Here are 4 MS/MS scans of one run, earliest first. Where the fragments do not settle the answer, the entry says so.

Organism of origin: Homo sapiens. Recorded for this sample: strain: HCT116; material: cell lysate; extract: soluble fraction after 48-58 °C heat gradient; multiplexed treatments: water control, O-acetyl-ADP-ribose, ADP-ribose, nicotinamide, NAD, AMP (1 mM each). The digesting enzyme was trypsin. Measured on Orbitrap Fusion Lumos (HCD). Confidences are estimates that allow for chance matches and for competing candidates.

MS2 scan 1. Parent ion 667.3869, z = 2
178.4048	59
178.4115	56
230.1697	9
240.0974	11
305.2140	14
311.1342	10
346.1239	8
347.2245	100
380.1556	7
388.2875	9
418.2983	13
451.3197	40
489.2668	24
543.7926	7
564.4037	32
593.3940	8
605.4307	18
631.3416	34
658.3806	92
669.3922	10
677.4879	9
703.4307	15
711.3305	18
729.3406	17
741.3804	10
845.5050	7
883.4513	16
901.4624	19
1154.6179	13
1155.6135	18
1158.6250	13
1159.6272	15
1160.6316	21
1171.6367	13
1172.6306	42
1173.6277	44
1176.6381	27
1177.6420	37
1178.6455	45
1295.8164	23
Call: no reliable match

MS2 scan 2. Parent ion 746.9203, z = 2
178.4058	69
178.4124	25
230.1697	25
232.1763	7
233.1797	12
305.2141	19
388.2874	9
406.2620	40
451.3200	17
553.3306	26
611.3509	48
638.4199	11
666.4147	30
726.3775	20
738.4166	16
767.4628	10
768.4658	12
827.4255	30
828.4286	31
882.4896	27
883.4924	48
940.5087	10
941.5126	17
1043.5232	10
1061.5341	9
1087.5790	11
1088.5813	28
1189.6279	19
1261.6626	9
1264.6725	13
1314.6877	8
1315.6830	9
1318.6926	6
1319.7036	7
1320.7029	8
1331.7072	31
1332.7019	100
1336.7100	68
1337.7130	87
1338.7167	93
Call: (tmtpro)-TFISEC(cam)K(tmtpro) (confidence 0.75) or something unlisted (confidence 0.25)
Interpreted peaks: {"tag ion": 305.2141, "b1": 406.2620, "y1": 451.3200, "b2": 553.3306, "y2": 611.3509, "a3": 638.4199, "b3": 666.4147, "y4": 827.4255, "y4 M+1": 828.4286, "b5": 882.4896, "y5": 940.5087, "y6": 1087.5790}

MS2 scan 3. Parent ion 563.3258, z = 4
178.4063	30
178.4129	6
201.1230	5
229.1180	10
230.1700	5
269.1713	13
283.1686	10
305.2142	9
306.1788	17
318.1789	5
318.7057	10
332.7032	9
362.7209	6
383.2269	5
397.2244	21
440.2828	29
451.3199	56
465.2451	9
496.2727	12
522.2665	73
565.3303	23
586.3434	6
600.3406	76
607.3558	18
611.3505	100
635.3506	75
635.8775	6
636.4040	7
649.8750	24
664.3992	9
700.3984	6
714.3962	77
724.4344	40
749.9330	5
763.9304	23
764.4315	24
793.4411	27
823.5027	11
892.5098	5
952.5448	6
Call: no confident match

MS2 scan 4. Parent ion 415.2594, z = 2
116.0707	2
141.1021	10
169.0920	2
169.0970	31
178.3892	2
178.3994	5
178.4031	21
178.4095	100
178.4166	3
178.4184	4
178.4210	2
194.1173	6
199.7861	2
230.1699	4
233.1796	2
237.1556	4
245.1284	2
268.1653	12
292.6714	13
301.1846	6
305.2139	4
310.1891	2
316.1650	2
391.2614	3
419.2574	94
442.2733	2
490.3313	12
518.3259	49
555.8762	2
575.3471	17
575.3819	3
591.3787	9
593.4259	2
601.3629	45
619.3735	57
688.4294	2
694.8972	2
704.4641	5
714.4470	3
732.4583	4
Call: no reliable match